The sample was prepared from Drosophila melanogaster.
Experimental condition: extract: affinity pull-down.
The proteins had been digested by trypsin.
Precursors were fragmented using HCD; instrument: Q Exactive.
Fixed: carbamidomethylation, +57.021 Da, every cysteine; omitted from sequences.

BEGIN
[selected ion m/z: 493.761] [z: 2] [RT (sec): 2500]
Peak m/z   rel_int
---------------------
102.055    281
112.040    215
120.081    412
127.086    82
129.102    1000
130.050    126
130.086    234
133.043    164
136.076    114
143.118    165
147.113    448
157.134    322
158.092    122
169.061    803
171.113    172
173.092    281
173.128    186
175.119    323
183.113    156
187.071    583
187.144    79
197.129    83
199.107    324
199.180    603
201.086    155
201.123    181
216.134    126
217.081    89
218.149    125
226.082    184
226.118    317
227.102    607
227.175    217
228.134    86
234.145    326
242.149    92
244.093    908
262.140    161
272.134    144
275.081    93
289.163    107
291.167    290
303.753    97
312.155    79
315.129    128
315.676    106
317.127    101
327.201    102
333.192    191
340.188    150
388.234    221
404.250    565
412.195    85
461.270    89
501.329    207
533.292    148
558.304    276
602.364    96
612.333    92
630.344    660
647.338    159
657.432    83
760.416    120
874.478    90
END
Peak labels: 102.055 [a1], 129.102 [y1-H2O], 130.050 [b1], 130.086 [y1-NH3], 147.113 [y1], 169.061 [b2-H2O], 187.071 [b2], 216.134 [y2-H2O], 226.082 [b3-H2O], 228.134 [int GGL], 234.145 [y2], 244.093 [b3], 291.167 [y3], 315.676 [y6++], 340.188 [int LPE], 404.250 [y4], 533.292 [y5], 612.333 [y6-H2O], 630.344 [y6]
Candidate: (+42.01)-SGGLPELGSK, secure
PTMs: acetylation on the N-terminus | Chemical formula: C42H71N11O16 | Matched intensity: 46% | Bonds covered: 9 of 9 | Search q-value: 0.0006 | Neutral mass: 985.507 Da | Residues whose order the peaks leave open: none